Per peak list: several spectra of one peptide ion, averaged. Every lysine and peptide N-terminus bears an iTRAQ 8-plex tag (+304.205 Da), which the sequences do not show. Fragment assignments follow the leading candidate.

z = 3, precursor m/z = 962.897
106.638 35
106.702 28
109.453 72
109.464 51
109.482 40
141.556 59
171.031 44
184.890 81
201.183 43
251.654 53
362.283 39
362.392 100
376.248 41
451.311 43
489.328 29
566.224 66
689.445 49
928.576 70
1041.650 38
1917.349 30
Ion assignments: 451.311: y_1+ +K | 376.248: b_1+ +A | 489.328: b_2+ +L | 689.445: b_4+ +LS | 928.576: b_7+ +PAA | 1041.650: b_8+ +L
Top candidate: ALLSPAALIAQNAGVEGEVVVEK (90%)
Mods: only the fixed ones | Chemical formula: C115[13C]14H220N32[15N]2O39 | Matched intensity: 27% | Bond coverage: 6 of 22 | Stretches of unproven order: L3-S4, P5-A7, I9-E22

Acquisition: Sample from Arabidopsis thaliana. Method used for fragmentation: HCD.